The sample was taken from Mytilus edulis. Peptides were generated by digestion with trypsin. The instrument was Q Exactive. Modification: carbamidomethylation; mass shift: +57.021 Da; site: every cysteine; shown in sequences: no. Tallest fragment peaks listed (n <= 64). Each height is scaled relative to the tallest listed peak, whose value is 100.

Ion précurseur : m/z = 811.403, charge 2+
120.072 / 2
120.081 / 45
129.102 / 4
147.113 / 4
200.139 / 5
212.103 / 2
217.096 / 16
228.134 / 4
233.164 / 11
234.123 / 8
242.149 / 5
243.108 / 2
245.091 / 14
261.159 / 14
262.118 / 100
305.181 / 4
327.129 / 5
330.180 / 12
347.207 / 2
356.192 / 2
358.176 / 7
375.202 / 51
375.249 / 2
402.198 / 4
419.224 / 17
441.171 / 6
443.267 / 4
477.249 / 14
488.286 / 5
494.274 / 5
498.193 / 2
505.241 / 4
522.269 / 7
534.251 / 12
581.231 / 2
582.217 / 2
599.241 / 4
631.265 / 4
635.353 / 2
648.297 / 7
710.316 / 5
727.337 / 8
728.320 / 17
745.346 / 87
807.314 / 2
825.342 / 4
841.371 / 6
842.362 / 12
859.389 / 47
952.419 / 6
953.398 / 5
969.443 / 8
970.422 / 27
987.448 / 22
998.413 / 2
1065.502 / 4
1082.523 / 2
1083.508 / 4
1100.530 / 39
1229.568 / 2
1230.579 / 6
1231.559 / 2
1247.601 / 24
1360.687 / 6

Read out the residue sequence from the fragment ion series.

Charge 2+ and m/z 811.403 put the neutral mass of the precursor at 1620.791 Da.

y-ion ladder, read starting at the C-terminus, from H2O plus a proton (19.018):
y1 147.113: +128.095 = K
y3 305.181: +158.068 = possibly A + S, or G + T (order not shown)
y4 419.224: +114.043 = N
y5 534.251: +115.027 = D
y6 648.297: +114.046 = N
y7 745.346: +97.049 = P
y8 859.389: +114.043 = N
y9 987.448: +128.059 = Q
y10 1100.530: +113.082 = L/I
y11 1247.601: +147.071 = F
y12 1360.687: +113.086 = L/I
MH+ exceeds the last y ion by 261.11, corresponding to possibly F + N (order not shown)

b series read N-terminus first; origin at a proton (1.007):
b2 262.118: +261.111 = possibly F + N (order not shown)
b3 375.202: +113.084 = L/I
b4 522.269: +147.067 = F
b5 635.353: +113.084 = L/I

Reading, N- to C-terminus: [gap 261.111]LFLQNPNDN[gap 158.068]K (unresolved stretches are given as masses). I and L are not distinguished.

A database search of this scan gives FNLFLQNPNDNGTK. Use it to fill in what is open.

Gap 261.111 -> FN (261.111)
Gap 158.068 -> GT (158.069)
Its calculated mass is 1620.790 Da, and the precursor gives 1620.791.

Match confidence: near certain, 99%
Annotated peaks: y1 +K at 147.113 | y3 +GT at 305.181 | y4 +N at 419.224 | y5 +D at 534.251 | y6 +N at 648.297 | y7 +P at 745.346 | y8 +N at 859.389 | y9 +Q at 987.448 | y10 +L at 1100.530 | y11 +F at 1247.601 | y12 +L at 1360.687 | b2 +FN at 262.118 | b3 +L at 375.202 | b4 +F at 522.269 | b5 +L at 635.353 | y1-H2O at 129.102 | y4-NH3 at 402.198 | y6-NH3 at 631.265 | y7-H2O at 727.337 | y7-NH3 at 728.320 | y8-H2O at 841.371 | y8-NH3 at 842.362 | y9-H2O at 969.443 | y9-NH3 at 970.422 | y10-H2O at 1082.523 | y10-NH3 at 1083.508 | y11-NH3 at 1230.579 | b2-NH3 at 245.091 | b3-NH3 at 358.176 | b4-NH3 at 505.241 | a2 at 234.123 | a3 at 347.207 | a4 at 494.274 | int(NL-CO) at 200.139 | int(NP) at 212.103 | int(NL) at 228.134 | int(LF-CO) at 233.164 | int(LQ) at 242.149 | int(QN) at 243.108 | int(LF) at 261.159 | int(PND) at 327.129 | int(LQN) at 356.192 | int(NPND) at 441.171 | int(NLFL) at 488.286 | int(PNDNG) at 498.193 | int(PNDNGT) at 599.241 | immonium F at 120.081